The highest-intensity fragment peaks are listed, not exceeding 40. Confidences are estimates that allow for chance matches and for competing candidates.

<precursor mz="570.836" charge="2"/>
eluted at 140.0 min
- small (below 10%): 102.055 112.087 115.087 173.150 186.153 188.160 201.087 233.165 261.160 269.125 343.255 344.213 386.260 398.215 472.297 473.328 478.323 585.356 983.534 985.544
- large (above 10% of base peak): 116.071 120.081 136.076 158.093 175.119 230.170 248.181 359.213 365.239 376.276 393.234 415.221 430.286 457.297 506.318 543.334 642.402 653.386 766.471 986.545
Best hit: [TMT6plex]-YIFLAER, probability 0.98
Calculated monoisotopic mass: 1139.6542 Da; Bond coverage: 5 of 6; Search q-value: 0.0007; Protein match: Tic110 (Tic110, R1ELU4); Organism: Emiliania huxleyi; Observed mass: 1139.657 Da
Peak identities: {"y1": 175.119, "b1": 393.234, "b2": 506.318, "b3": 653.386, "b4": 766.471, "y1-NH3": 158.093, "a1": 365.239, "a2": 478.323, "internal AE": 201.087, "internal IF-CO": 233.165, "internal IF": 261.160, "immonium E": 102.055, "immonium R-NH3": 112.087, "immonium F": 120.081, "immonium Y": 136.076, "whole tag": 230.170}

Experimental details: The sample material stems from Emiliania huxleyi. For digestion, trypsin was used. Mass spectrometer: Q Exactive HF. Fragmentation method: HCD.